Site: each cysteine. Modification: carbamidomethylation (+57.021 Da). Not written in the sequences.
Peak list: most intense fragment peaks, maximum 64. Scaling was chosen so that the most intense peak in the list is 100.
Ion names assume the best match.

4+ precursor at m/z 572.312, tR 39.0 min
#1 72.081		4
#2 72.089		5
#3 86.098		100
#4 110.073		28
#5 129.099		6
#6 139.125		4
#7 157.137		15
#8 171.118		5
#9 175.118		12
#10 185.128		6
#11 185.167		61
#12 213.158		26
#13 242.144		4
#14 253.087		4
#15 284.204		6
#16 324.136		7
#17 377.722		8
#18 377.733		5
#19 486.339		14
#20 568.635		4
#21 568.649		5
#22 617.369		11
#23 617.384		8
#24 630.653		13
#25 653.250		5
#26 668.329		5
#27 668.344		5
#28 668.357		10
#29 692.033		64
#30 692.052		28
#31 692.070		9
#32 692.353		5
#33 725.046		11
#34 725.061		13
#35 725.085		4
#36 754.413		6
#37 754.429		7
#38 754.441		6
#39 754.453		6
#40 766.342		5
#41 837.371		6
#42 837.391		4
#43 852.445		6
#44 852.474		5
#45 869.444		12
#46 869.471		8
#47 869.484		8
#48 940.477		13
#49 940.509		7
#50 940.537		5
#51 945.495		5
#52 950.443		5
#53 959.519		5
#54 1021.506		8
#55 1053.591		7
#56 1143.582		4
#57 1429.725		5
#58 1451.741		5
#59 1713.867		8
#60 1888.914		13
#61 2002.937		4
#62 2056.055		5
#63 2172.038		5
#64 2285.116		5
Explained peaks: immonium L/I at 86.098 | y19^3+ at 692.033 | a2 at 185.167 | immonium H at 110.073 | b2 at 213.158 | y4 at 486.339 | y17^3+ at 630.653 | y1 at 175.118 | y20^3+ at 725.046 | y18^3+ at 668.357 | y5 at 617.384 | y6^2+ at 377.722 | y7 at 869.471 | y8 at 940.509 | y9 at 1053.591 | y15^2+ at 852.445 | int AI at 185.128 | y6 at 754.441 | y17^2+ at 945.495 | y19-H2O at 2056.055 | immonium V at 72.081 | y15^3+ at 568.635
Peptide: IVAIGEHDVDLALADHMVVLR
ID confidence: 99%
Modifications: none
Intensity explained: 58%
Backbone bonds with an ion: 12 of 20
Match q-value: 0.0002
Observed mass: 2285.219 Da
Order not shown by the fragments: G5-E6, H7-A12, V18-L20

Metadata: Organism: Streptomyces globisporus. Streptomyces isolates from the rhizosphere of wild medicinal plants are screened for novel bioactive compounds, with shotgun proteomics used to support discovery and characterization. Isolates were grown in ISP-4 broth for three days and their intracellular proteins were profiled. Experimental condition: material: mycelium; setting: rhizosphere isolate of wild medicinal plants; medium: ISP-4 broth; time: 3 days growth; extract: intracellular proteins, tryptic digest. Digested with trypsin. The experiment used TripleTOF 5600 as its mass spectrometer.